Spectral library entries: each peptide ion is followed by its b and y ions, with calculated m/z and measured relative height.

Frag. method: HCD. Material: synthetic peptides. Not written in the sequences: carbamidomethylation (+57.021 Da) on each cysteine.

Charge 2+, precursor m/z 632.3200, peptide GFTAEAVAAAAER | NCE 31
175.119 ... 22 "y1"
205.097 ... 23 "b2"
304.162 ... 8 "y2"
306.145 ... 31 "b3"
344.193 ... 2 "y7++"
375.199 ... 14 "y3"
377.182 ... 9 "b4"
446.236 ... 29 "y4"
506.225 ... 6 "b5"
517.273 ... 46 "y5"
577.262 ... 12 "b6"
588.310 ... 100 "y6"
676.330 ... 6 "b7"
687.378 ... 77 "y7"
758.416 ... 80 "y8"
887.458 ... 63 "y9"
958.495 ... 35 "y10"
1059.543 ... 14 "y11"

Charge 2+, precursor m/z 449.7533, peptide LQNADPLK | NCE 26
147.113 ... 7 "y1"
242.150 ... 35 "b2"
260.197 ... 2 "y2"
356.193 ... 4 "b3"
357.250 ... 47 "y3"
393.211 ... 7 "y7++"
427.230 ... 1 "b4"
472.277 ... 6 "y4"
542.257 ... 6 "b5"
543.314 ... 9 "y5"
639.310 ... 1 "b6"
657.357 ... 100 "y6"
752.394 ... 1 "b7"
785.415 ... 18 "y7"

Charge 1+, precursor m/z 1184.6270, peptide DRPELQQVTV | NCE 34
219.134 ... 4 "y2"
272.135 ... 16 "b2"
498.231 ... 26 "b4"
611.315 ... 9 "b5"
739.373 ... 8 "b6"
867.432 ... 9 "b7"
913.499 ... 8 "y8"
966.500 ... 7 "b8"
1067.548 ... 7 "b9"
1069.600 ... 100 "y9"

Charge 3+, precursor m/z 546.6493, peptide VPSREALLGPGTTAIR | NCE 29
175.119 ... 9 "y1"
197.128 ... 4 "b2"
285.156 ... 2 "b5++"
288.203 ... 2 "y2"
320.674 ... 4 "b6++"
358.208 ... 100 "y7++"
359.240 ... 6 "y3"
377.216 ... 9 "b7++"
386.719 ... 37 "y8++"
433.758 ... 5 "b8++"
443.261 ... 5 "y9++"
460.288 ... 19 "y4"
462.269 ... 5 "b9++"
539.306 ... 2 "b11++"
561.336 ... 19 "y5"
618.357 ... 46 "y6"
640.341 ... 10 "b6"
715.410 ... 62 "y7"
721.410 ... 15 "y14++"
753.425 ... 49 "b7"
769.936 ... 44 "y15++"
772.431 ... 73 "y8"
866.509 ... 46 "b8"
885.515 ... 11 "y9"
923.531 ... 51 "b9"

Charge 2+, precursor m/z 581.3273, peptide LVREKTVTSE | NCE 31
148.060 ... 35 "y1"
213.160 ... 11 "b2"
235.092 ... 97 "y2"
336.140 ... 64 "y3"
364.227 ... 6 "b6++"
369.261 ... 6 "b3"
413.761 ... 19 "b7++"
464.285 ... 76 "b8++"
498.303 ... 7 "b4"
507.801 ... 68 "b9++"
524.785 ... 8 "y9++"
626.398 ... 28 "b5"
727.446 ... 18 "b6"
826.515 ... 100 "b7"
927.562 ... 31 "b8"
949.495 ... 7 "y8"

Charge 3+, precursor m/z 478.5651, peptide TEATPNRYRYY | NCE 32
182.081 ... 2 "y1"
231.098 ... 10 "b2"
302.135 ... 1 "b3"
345.145 ... 1 "y2"
516.257 ... 16 "y7++"
545.275 ... 2 "b9++"
566.780 ... 11 "y8++"
602.299 ... 100 "y9++"
664.309 ... 2 "y4"
666.820 ... 36 "y10++"

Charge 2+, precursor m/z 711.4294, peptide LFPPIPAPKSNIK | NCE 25
261.160 ... 3 "b2"
581.353 ... 100 "y11++"
654.887 ... 1 "y12++"
854.509 ... 7 "y8"
1064.646 ... 4 "y10"
1161.699 ... 3 "y11"

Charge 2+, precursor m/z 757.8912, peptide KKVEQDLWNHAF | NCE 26
166.086 ... 7 "y1"
257.197 ... 12 "b2"
356.266 ... 10 "b3"
374.182 ... 15 "y3"
485.308 ... 7 "b4"
488.225 ... 10 "y4"
613.367 ... 2 "b5"
639.833 ... 49 "b10++"
674.305 ... 7 "y5"
675.352 ... 100 "b11++"
693.844 ... 24 "y11++"
728.394 ... 12 "b6"
787.389 ... 12 "y6"
841.478 ... 7 "b7"
902.416 ... 5 "y7"
1027.557 ... 7 "b8"
1030.474 ... 7 "y8"
1141.600 ... 12 "b9"
1159.517 ... 7 "y9"
1258.585 ... 12 "y10"

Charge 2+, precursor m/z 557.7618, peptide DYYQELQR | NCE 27
175.119 ... 20 "y1"
279.098 ... 65 "b2"
303.178 ... 22 "y2"
337.185 ... 5 "y5++"
416.262 ... 31 "y3"
418.717 ... 48 "y6++"
442.161 ... 11 "b3"
500.248 ... 3 "y7++"
545.304 ... 77 "y4"
570.219 ... 3 "b4"
673.363 ... 97 "y5"
699.262 ... 5 "b5"
812.346 ... 1 "b6"
836.426 ... 100 "y6"

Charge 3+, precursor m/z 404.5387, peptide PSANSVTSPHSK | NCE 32
147.113 ... 5 "y1"
185.092 ... 21 "b2"
234.145 ... 23 "y2"
234.632 ... 12 "y4++"
256.129 ... 29 "b3"
278.148 ... 3 "y5++"
328.672 ... 2 "y6++"
370.172 ... 37 "b4"
371.204 ... 48 "y3"
457.204 ... 70 "b5"
468.257 ... 100 "y4"
555.289 ... 27 "y5"
656.336 ... 95 "y6"
755.405 ... 5 "y7"
842.437 ... 4 "y8"

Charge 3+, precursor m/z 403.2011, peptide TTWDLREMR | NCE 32
175.119 ... 13 "y1"
203.103 ... 6 "b2"
296.155 ... 2 "y4++"
306.159 ... 22 "y2"
352.697 ... 100 "y5++"
410.211 ... 15 "y6++"
435.202 ... 6 "y3"
503.250 ... 39 "y7++"
553.774 ... 21 "y8++"
773.394 ... 1 "b6"